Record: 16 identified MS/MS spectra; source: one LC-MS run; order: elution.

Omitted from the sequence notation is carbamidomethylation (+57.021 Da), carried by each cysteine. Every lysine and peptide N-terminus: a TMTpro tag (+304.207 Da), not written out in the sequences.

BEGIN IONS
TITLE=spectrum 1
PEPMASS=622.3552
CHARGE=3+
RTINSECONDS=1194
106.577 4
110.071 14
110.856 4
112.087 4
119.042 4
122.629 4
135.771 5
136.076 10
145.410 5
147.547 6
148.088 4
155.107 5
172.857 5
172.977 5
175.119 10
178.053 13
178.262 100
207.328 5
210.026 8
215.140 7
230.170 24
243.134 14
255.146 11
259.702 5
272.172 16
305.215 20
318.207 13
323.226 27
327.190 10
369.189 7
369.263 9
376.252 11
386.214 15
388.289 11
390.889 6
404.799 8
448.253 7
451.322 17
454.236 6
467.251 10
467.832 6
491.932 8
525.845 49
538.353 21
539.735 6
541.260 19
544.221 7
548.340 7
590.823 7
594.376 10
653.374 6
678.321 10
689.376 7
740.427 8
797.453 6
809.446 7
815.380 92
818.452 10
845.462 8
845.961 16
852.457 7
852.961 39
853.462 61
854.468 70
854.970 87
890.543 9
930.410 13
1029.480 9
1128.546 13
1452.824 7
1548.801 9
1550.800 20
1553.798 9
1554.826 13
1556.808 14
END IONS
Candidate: KVVDHYENPR (99%)
Ion assignments: 110.071 (immonium H); 112.087 (immonium R-17); 136.076 (immonium Y); 175.119 (y1); 255.146 (y2-17); 272.172 (y2); 305.215 (tag ion); 369.189 (y3-17); 369.263 (b1^2+); 386.214 (y3); 525.845 (b4^2+); 594.376 (b5^2+); 678.321 (y5); 740.427 (b7^2+); 797.453 (b8^2+); 815.380 (y6); 930.410 (y7); 1029.480 (y8); 1128.546 (y9)

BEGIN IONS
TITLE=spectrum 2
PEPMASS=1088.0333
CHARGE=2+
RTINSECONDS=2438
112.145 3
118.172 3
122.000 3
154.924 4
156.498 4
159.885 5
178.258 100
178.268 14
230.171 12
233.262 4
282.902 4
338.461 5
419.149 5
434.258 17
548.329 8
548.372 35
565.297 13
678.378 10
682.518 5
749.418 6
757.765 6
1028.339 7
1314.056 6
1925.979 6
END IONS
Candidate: EMLASDDEEESSPK (90%)
Ion assignments: 434.258 (b1); 548.372 (y2); 565.297 (b2); 678.378 (b3); 749.418 (b4)

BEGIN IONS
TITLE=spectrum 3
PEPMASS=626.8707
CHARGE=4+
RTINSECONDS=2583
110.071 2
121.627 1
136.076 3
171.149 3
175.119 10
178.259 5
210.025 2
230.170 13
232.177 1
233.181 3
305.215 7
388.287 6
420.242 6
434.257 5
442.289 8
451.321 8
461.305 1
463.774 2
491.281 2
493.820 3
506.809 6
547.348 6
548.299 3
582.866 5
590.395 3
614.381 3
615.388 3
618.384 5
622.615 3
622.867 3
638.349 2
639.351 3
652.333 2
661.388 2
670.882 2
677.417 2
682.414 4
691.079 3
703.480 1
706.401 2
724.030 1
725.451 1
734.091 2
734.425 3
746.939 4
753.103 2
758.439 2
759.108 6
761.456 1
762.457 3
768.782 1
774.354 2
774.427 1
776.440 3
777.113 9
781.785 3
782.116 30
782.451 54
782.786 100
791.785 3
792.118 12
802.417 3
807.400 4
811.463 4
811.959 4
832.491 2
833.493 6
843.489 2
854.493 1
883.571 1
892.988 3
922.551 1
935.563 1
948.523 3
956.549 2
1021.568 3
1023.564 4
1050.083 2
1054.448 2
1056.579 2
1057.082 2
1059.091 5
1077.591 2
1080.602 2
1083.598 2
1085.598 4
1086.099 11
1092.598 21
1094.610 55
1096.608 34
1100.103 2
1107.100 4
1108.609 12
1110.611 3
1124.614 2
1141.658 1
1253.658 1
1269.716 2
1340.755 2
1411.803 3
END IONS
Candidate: ENLKAAQEEYIKR (99%)
Ion assignments: 136.076 (immonium Y); 175.119 (y1); 305.215 (tag ion); 434.257 (b1); 442.289 (y4^2+); 506.809 (y5^2+); 547.348 (b4^2+); 548.299 (b2); 582.866 (b5^2+); 590.395 (y2-17); 618.384 (b6^2+); 622.615 (precursor-17^4+); 622.867 (precursor-17^4+ isotope); 661.388 (b3); 670.882 (y8^2+); 682.414 (b7^2+); 691.079 (y12^3+); 703.480 (y3-17); 706.401 (y9^2+); 746.939 (b8^2+); 811.463 (b9^2+); 811.959 (b9^2+ isotope); 883.571 (y4); 892.988 (b10^2+); 922.551 (y10^2+); 1124.614 (y6-17); 1141.658 (y6); 1269.716 (y7); 1340.755 (y8); 1411.803 (y9)

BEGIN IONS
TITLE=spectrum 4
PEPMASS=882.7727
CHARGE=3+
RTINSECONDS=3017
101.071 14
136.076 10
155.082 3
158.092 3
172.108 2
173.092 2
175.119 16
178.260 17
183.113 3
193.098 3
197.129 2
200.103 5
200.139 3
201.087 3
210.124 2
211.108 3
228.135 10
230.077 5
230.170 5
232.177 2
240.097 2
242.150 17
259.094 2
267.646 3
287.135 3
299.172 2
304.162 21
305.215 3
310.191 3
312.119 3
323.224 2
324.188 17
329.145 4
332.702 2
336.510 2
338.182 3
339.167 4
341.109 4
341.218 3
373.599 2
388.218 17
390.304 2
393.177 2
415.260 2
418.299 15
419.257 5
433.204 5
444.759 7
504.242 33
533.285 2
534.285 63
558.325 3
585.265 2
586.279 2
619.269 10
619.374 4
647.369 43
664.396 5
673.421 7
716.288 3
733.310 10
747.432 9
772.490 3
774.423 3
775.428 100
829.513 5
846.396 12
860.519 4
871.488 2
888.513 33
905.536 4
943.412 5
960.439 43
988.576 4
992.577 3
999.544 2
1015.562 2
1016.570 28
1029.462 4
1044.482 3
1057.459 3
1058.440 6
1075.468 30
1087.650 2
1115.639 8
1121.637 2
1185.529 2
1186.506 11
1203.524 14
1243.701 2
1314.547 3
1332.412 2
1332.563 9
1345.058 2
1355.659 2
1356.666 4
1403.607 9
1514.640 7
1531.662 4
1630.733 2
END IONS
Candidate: NDLQLQVQAEQDNLNDAEER (99%)
Ion assignments: 101.071 (immonium Q); 158.092 (y1-17); 172.108 (int. QA-28); 173.092 (int. AE-28); 175.119 (y1); 200.103 (int. QA); 200.139 (int. QV-28); 201.087 (int. AE); 228.135 (int. QV); 230.077 (int. DN); 242.150 (int. LQ); 259.094 (int. EE); 287.135 (y2-17); 299.172 (int. VQA); 304.162 (y2); 305.215 (tag ion); 329.145 (int. QAE); 341.218 (int. LQV); 419.257 (b1); 433.204 (y3); 504.242 (y4); 534.285 (b2); 619.269 (y5); 619.374 (a3); 647.369 (b3); 716.288 (y6-17); 733.310 (y6); 747.432 (a4); 775.428 (b4); 846.396 (y7); 860.519 (a5); 871.488 (b5-17); 888.513 (b5); 943.412 (y8-17); 960.439 (y8); 988.576 (a6); 999.544 (b6-17); 1016.570 (b6); 1057.459 (y9-18); 1058.440 (y9-17); 1075.468 (y9); 1087.650 (a7); 1115.639 (b7); 1186.506 (y10-17); 1203.524 (y10); 1243.701 (b8); 1314.547 (y11-18); 1332.563 (y11); 1403.607 (y12); 1514.640 (y13-17); 1531.662 (y13); 1630.733 (y14)

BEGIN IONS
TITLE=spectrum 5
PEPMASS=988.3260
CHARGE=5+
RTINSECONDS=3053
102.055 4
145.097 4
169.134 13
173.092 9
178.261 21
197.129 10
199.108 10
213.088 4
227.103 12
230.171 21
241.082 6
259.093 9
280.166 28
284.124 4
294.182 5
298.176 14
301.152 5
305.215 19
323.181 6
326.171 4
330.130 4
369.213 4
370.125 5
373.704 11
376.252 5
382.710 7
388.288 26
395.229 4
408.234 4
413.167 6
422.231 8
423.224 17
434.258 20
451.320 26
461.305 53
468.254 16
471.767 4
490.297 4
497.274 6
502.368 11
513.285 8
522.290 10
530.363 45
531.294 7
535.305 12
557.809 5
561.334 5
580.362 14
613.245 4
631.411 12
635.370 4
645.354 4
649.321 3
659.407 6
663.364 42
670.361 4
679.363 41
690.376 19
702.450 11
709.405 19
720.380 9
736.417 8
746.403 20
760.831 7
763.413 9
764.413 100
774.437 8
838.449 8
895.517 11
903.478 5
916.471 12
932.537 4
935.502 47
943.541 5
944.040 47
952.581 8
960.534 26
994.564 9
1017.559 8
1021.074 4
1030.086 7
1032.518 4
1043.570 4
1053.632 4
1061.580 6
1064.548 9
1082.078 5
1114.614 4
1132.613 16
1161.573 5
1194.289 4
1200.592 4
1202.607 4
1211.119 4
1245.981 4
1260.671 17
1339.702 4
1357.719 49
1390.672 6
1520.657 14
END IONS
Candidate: ETQTPVTAQPKEDEEEEDDVATPKPPVEPEEEK (90%)
Ion assignments: 102.055 (immonium E); 145.097 (int. TA-28); 169.134 (int. PV-28); 173.092 (int. TA); 197.129 (int. PV); 199.108 (int. TP); 227.103 (int. EP); 241.082 (int. EE-18); 259.093 (int. EE); 280.166 (int. TPV-18); 294.182 (int. PPV); 298.176 (int. TPV); 301.152 (int. TAQ); 305.215 (tag ion); 326.171 (int. PVE); 330.130 (int. DDV); 369.213 (int. PVTA); 423.224 (int. PPVE); 434.258 (b1); 451.320 (y1); 468.254 (y5^2+); 497.274 (int. PVTAQ); 502.368 (int. PK-28); 530.363 (int. PK); 535.305 (b2); 580.362 (y2); 631.411 (int. TPK); 635.370 (a3); 645.354 (b3-18); 649.321 (int. PPVEPE); 659.407 (int. PKE); 663.364 (b3); 670.361 (y9-18^2+); 679.363 (y9^2+); 702.450 (int. ATPK); 709.405 (y3); 736.417 (a4); 746.403 (b4-18); 764.413 (b4); 774.437 (int. PKED); 838.449 (y4); 895.517 (b11^2+); 903.478 (int. PKEDE); 932.537 (a6); 935.502 (y5); 944.040 (y11^2+); 952.581 (int. PKPPVE); 960.534 (b6); 994.564 (y12^2+); 1017.559 (b13^2+); 1021.074 (y13-18^2+); 1030.086 (y13^2+); 1032.518 (int. PKEDEE); 1043.570 (b7-18); 1061.580 (b7); 1064.548 (y6); 1082.078 (b14^2+); 1114.614 (b8-18); 1132.613 (b8); 1194.289 (b24^3+); 1202.607 (b16-17^2+); 1211.119 (b16^2+); 1260.671 (b9); 1357.719 (b10); 1390.672 (b19^2+)

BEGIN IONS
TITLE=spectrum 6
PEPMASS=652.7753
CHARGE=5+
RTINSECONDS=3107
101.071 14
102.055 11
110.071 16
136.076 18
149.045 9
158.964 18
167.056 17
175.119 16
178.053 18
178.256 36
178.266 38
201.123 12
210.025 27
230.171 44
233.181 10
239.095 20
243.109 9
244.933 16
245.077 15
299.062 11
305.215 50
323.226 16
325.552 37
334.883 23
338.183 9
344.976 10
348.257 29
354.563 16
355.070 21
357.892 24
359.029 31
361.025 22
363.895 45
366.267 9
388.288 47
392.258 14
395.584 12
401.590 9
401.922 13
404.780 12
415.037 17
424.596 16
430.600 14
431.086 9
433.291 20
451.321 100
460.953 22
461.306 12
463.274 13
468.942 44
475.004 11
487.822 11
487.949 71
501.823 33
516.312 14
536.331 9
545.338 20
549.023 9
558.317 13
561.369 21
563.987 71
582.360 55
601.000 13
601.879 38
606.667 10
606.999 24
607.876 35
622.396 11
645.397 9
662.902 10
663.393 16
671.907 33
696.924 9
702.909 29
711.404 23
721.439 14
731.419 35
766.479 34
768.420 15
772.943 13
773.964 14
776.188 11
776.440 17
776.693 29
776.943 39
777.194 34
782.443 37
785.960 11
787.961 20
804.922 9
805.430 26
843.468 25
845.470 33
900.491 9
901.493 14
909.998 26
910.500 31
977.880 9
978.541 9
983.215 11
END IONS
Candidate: AKGHSLSDGLDEVQKAEMK (99%)
Ion assignments: 101.071 (immonium Q); 102.055 (immonium E); 110.071 (immonium H); 201.123 (int. SL); 245.077 (int. DE); 305.215 (tag ion); 334.883 (b4^3+); 338.183 (int. HSL); 348.257 (a1); 363.895 (b5^3+); 401.590 (b6^3+); 401.922 (b6^3+ isotope); 404.780 (b2^2+); 430.600 (b7^3+); 433.291 (b3^2+); 451.321 (y1); 468.942 (b8^3+); 487.949 (b9^3+); 501.823 (b4^2+); 536.331 (b5-18^2+); 545.338 (b5^2+); 561.369 (int. QK); 563.987 (b11^3+); 582.360 (y2); 601.879 (b6^2+); 606.999 (b12^3+); 607.876 (y5^2+); 645.397 (b7^2+); 662.902 (y6-18^2+); 663.393 (y6-17^2+); 671.907 (y6^2+); 702.909 (b8^2+); 711.404 (y3); 721.439 (y7^2+); 731.419 (b9^2+); 782.443 (y4); 785.960 (y8^2+); 787.961 (b10^2+); 843.468 (y9^2+); 845.470 (b11^2+); 909.998 (b12^2+); 910.500 (b12^2+ isotope)

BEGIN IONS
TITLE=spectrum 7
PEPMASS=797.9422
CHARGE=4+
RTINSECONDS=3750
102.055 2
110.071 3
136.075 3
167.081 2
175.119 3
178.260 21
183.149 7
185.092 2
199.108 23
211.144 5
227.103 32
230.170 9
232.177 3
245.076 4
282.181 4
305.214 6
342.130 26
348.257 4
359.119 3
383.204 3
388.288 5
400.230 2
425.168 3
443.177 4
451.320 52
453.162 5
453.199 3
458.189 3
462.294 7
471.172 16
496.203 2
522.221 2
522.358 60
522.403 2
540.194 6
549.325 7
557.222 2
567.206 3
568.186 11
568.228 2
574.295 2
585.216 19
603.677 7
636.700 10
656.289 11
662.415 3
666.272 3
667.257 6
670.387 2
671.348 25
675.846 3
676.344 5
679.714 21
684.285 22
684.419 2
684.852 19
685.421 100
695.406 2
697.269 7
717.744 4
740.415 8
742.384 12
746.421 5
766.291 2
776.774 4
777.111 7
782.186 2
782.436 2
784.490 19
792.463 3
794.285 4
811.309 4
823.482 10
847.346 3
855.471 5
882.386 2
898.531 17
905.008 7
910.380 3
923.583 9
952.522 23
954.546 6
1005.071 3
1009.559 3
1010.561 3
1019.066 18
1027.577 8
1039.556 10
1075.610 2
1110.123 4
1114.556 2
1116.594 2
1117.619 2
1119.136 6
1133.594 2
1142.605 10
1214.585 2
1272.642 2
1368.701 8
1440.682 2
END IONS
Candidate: KADGPRPSLDYVELSPLAPSSPQR (99%)
Ion assignments: 102.055 (immonium E); 136.075 (immonium Y); 175.119 (y1); 282.181 (int. PLA); 305.214 (tag ion); 383.204 (y3-17); 400.230 (y3); 462.294 (b3^2+); 549.325 (b10^3+); 574.295 (y5); 603.677 (b11^3+); 636.700 (b12^3+); 671.348 (y6); 679.714 (b13^3+); 742.384 (y7); 746.421 (b15^3+); 823.482 (b10^2+); 855.471 (y8); 905.008 (b11^2+); 923.583 (b3); 952.522 (y9); 954.546 (b12^2+); 1010.561 (b13-17^2+); 1019.066 (b13^2+); 1039.556 (y10); 1075.610 (b14^2+); 1110.123 (b15-18^2+); 1119.136 (b15^2+); 1133.594 (y21^2+)

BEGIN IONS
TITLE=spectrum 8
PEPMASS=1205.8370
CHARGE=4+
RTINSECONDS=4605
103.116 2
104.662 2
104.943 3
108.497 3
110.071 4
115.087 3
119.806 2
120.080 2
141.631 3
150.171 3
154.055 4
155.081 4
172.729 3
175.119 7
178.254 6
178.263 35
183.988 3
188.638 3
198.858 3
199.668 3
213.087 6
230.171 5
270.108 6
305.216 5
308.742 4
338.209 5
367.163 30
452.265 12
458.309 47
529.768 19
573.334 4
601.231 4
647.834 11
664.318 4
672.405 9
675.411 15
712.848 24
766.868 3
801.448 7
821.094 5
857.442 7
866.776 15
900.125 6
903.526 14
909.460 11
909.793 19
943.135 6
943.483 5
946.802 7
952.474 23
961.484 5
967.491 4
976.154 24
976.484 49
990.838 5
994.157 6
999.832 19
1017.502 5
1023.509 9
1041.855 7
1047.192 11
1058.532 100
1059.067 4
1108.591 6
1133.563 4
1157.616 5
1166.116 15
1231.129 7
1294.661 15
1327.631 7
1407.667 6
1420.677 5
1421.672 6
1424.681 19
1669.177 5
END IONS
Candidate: RVDIDEFDENKFVDEHEEAAAAAGEPGPDPCEVDGLLR (99%)
Ion assignments: 110.071 (immonium H); 120.080 (immonium F); 155.081 (int. PG); 175.119 (y1); 213.087 (int. PD); 270.108 (int. GPD); 305.216 (tag ion); 338.209 (b3^2+); 367.163 (int. PGPD); 452.265 (b5^2+); 458.309 (y4); 529.768 (y9^2+); 573.334 (y5); 601.231 (int. PCEVD); 647.834 (b8^2+); 664.318 (y12^2+); 672.405 (y6); 675.411 (b3); 712.848 (y13^2+); 801.448 (y7); 903.526 (b5); 909.460 (b17^3+); 909.793 (b17^3+ isotope); 952.474 (b18^3+); 961.484 (y8); 976.154 (b19^3+); 976.484 (b19^3+ isotope); 999.832 (b20^3+); 1023.509 (b21^3+); 1047.192 (b22^3+); 1058.532 (y9); 1059.067 (b12^2+); 1108.591 (b13^2+); 1166.116 (b14^2+); 1294.661 (b8); 1327.631 (y12); 1407.667 (y13-17); 1424.681 (y13)

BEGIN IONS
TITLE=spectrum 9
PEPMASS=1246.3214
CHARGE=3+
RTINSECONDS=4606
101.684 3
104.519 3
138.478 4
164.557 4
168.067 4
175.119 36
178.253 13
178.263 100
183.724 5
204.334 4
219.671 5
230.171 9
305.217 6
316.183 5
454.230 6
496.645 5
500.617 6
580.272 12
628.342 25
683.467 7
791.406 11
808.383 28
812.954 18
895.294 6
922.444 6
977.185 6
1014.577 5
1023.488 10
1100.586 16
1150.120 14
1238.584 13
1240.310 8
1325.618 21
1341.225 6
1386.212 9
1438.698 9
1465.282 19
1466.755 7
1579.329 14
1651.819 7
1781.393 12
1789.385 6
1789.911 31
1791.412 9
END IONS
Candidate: CDIDIRKDLYANNVLSGGTTMYPGIADR (90%)
Ion assignments: 175.119 (y1); 305.217 (tag ion); 454.230 (int. PGIAD); 580.272 (b2); 628.342 (y6); 791.406 (y7); 808.383 (b4); 812.954 (b8^2+); 922.444 (y8); 1023.488 (y9); 1100.586 (b13^2+); 1150.120 (b14^2+); 1238.584 (y12); 1240.310 (precursor-18^3+); 1325.618 (y13); 1438.698 (y14); 1465.282 (y24^2+); 1579.329 (y26^2+); 1651.819 (y16)

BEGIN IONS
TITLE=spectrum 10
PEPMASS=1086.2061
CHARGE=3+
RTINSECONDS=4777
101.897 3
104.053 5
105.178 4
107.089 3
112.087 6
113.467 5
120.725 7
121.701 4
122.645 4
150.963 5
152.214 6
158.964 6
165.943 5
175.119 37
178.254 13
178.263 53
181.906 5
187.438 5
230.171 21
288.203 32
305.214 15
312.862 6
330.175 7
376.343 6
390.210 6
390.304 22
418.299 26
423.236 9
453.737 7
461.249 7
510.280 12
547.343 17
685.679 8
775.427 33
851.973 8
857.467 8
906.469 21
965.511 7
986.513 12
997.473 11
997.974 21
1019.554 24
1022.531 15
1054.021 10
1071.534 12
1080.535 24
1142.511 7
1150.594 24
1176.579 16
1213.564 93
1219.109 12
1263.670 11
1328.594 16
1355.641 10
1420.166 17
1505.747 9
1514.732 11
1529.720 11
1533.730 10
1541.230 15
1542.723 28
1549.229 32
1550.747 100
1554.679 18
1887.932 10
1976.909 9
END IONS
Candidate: LENNMLMLPSVRPEDAGTYVCTATNR (99%)
Ion assignments: 104.053 (immonium M); 112.087 (immonium R-17); 175.119 (y1); 305.214 (tag ion); 390.210 (y3); 390.304 (a1); 418.299 (b1); 461.249 (y4); 547.343 (b2); 775.427 (b4); 851.973 (b12^2+); 906.469 (b5); 997.473 (y18^2+); 997.974 (y18^2+ isotope); 1019.554 (b6); 1022.531 (b15^2+); 1054.021 (y19^2+); 1080.535 (precursor-17^3+); 1150.594 (b7); 1213.564 (y11); 1263.670 (b8); 1328.594 (y12); 1355.641 (y24^2+); 1420.166 (y25^2+); 1554.679 (y14); 1976.909 (y18-17)

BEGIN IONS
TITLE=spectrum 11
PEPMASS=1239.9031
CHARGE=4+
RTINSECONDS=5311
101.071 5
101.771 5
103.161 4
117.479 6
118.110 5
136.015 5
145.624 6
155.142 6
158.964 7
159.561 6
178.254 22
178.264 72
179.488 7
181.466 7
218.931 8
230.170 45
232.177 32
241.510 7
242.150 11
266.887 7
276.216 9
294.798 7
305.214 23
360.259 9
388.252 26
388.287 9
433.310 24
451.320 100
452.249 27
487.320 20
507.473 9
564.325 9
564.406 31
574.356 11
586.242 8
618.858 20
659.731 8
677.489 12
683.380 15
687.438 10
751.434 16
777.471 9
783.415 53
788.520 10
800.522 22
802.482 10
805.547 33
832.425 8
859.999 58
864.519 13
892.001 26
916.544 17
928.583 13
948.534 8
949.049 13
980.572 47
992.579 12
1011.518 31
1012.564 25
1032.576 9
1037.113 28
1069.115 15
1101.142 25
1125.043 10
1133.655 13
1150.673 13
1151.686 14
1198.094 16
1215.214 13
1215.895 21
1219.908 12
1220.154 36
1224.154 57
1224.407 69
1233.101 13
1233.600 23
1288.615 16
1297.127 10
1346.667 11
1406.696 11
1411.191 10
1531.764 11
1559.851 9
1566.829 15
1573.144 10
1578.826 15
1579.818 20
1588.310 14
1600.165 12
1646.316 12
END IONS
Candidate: M[Oxidation]VSLLQEKNDLQLQVQAEQDNLNDAEERCDQLIK (99%)
Ion assignments: 101.071 (immonium Q); 305.214 (tag ion); 433.310 (y1-18); 451.320 (y1); 452.249 (b1); 487.320 (b2-64); 564.406 (y2); 574.356 (b3-64); 618.858 (y7^2+); 677.489 (y3); 683.380 (y8^2+); 687.438 (b4-64); 751.434 (b4); 777.471 (b8^2+); 783.415 (y10^2+); 788.520 (y4-17); 800.522 (b5-64); 805.547 (y4); 832.425 (y11-17^2+); 864.519 (b5); 892.001 (b10^2+); 928.583 (b6-64); 948.534 (b11^2+); 992.579 (b6); 1011.518 (y14^2+); 1012.564 (b12^2+); 1069.115 (b13^2+); 1233.101 (y18^2+); 1233.600 (y18^2+ isotope); 1288.615 (y19-17^2+); 1297.127 (y19^2+); 1346.667 (y20^2+)

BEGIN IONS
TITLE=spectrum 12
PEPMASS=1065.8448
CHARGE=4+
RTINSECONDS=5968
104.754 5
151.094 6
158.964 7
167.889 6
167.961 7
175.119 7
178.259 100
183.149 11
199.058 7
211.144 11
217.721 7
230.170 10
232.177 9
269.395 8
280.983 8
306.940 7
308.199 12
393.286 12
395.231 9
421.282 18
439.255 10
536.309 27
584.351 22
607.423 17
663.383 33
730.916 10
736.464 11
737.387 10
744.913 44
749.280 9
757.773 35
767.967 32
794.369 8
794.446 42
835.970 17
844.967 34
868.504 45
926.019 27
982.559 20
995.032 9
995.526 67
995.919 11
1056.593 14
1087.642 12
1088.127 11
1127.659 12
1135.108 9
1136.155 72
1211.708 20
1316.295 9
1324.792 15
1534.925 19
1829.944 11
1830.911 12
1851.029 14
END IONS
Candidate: EVSKDSAYVTWDPPIIDGGSPIINYVVEKR (99%)
Ion assignments: 175.119 (y1); 183.149 (int. PI-28); 211.144 (int. PI); 308.199 (int. PPI); 421.282 (int. PPII); 439.255 (int. PIID); 536.309 (int. PPIID); 584.351 (b5^2+); 607.423 (y2); 663.383 (b7^2+); 736.464 (y3); 744.913 (b8^2+); 757.773 (y18^3+); 767.967 (y10^2+); 794.446 (b9^2+); 835.970 (b10-18^2+); 844.967 (b10^2+); 868.504 (y13^2+); 926.019 (y14^2+); 982.559 (y15^2+); 995.526 (b12^2+); 1136.155 (y18^2+); 1211.708 (y7); 1324.792 (y8); 1534.925 (y10); 1851.029 (y14)

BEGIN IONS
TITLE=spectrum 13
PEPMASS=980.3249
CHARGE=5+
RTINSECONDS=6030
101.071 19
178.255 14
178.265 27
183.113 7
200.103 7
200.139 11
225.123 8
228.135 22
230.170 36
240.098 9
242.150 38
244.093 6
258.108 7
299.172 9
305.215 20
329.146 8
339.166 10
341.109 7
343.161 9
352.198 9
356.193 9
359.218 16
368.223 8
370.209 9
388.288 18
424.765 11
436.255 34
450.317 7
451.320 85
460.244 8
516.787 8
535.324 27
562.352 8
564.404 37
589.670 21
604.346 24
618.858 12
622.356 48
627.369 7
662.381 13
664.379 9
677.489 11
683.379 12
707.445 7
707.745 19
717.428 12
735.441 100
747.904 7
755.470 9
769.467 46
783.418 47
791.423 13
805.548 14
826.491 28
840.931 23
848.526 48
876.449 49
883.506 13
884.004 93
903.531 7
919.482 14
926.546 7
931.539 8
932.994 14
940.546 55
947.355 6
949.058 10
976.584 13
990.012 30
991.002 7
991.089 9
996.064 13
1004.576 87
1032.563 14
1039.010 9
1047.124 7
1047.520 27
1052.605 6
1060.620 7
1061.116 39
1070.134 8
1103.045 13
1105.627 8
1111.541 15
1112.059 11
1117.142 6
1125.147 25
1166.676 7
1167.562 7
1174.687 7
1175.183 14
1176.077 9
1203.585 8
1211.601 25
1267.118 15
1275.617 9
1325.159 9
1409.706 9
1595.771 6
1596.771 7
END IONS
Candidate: MVSLLQEKNDLQLQVQAEQDNLADAEERCDQLIK (99%)
Ion assignments: 101.071 (immonium Q); 200.103 (int. QA); 200.139 (int. QV-28); 228.135 (int. QV); 240.098 (int. QE-18); 242.150 (int. LQ); 244.093 (int. QD); 258.108 (int. QE); 299.172 (int. VQA); 305.215 (tag ion); 329.146 (int. QAE); 343.161 (int. NDL); 356.193 (int. QVQ); 370.209 (int. QLQ); 436.255 (b1); 451.320 (y1); 535.324 (b2); 562.352 (int. EK); 564.404 (y2); 604.346 (b3-18); 618.858 (y7^2+); 622.356 (b3); 662.381 (int. KND); 677.489 (y3); 683.379 (y8^2+); 707.445 (a4); 717.428 (b4-18); 735.441 (b4); 747.904 (y9^2+); 769.467 (b8^2+); 783.418 (y10^2+); 791.423 (int. EKND); 805.548 (y4); 826.491 (b9^2+); 840.931 (y11^2+); 848.526 (b5); 876.449 (y12^2+); 884.004 (b10^2+); 931.539 (b11-18^2+); 932.994 (y13^2+); 940.546 (b11^2+); 976.584 (b6); 990.012 (y14^2+); 996.064 (b12-17^2+); 1004.576 (b12^2+); 1039.010 (y15-17^2+); 1047.520 (y15^2+); 1052.605 (b13-17^2+); 1061.116 (b13^2+); 1103.045 (y16-17^2+); 1105.627 (b7); 1125.147 (b14^2+); 1167.562 (y17-17^2+); 1174.687 (b15^2+); 1175.183 (b15^2+ isotope); 1176.077 (y17^2+); 1211.601 (y18^2+); 1267.118 (y19-17^2+); 1275.617 (y19^2+); 1325.159 (y20^2+)

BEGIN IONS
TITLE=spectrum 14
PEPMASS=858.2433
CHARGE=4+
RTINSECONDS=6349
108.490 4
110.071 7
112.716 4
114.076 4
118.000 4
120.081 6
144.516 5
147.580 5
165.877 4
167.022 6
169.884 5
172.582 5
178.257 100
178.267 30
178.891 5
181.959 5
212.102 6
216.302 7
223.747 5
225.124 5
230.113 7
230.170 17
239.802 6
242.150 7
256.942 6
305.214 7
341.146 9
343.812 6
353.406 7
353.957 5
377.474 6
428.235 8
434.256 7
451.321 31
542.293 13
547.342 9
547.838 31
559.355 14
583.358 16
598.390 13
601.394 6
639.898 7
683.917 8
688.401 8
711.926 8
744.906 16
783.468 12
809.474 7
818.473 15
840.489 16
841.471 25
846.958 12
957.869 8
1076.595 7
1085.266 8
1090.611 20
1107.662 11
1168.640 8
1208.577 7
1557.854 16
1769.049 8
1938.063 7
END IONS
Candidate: EIKDAISGVGTDEKCLIEILASR (90%)
Ion assignments: 305.214 (tag ion); 434.256 (b1); 547.342 (b2); 547.838 (b4^2+); 559.355 (y5); 583.358 (b5^2+); 639.898 (b6^2+); 688.401 (y6); 711.926 (b8^2+); 783.468 (y7-18); 809.474 (y11-18^2+); 818.473 (y11^2+); 840.489 (b11^2+); 957.869 (b18^3+); 1168.640 (y19^2+)

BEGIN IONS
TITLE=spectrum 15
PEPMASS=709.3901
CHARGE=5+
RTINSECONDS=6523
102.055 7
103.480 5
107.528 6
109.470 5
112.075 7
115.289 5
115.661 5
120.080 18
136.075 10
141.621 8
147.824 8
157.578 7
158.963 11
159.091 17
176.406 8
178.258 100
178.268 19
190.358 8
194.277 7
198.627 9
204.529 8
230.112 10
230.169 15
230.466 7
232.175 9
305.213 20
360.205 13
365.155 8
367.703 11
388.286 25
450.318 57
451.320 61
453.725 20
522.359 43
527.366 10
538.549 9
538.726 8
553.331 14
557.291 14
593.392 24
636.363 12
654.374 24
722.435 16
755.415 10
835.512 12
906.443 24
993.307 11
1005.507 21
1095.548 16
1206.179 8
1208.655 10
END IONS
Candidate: TFTTQETITNAETAKEWFLEAAK (90%)
Ion assignments: 102.055 (immonium E); 120.080 (immonium F); 159.091 (immonium W); 305.213 (tag ion); 451.320 (y1); 522.359 (y2); 553.331 (b2); 593.392 (y3); 636.363 (b3-18); 654.374 (b3); 722.435 (y4); 755.415 (b4); 835.512 (y5); 1095.548 (b7-18); 1208.655 (b8-18)

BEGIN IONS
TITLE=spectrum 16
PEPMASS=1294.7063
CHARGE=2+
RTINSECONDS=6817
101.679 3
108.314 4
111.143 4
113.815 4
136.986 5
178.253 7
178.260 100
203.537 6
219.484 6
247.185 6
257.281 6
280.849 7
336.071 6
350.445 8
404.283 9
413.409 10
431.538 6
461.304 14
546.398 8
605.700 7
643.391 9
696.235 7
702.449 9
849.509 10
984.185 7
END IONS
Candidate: VGIGAFPTEQINEIGDLLQNR (90%)
Ion assignments: 404.283 (b1); 461.304 (b2); 546.398 (a3); 643.391 (y5); 702.449 (b5); 849.509 (b6)

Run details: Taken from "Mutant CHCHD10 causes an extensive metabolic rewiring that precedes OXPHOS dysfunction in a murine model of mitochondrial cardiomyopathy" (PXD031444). Sample species: Mus musculus. Sample details: material: heart. Proteins were digested with trypsin. Acquisition: HCD on Orbitrap Fusion Lumos.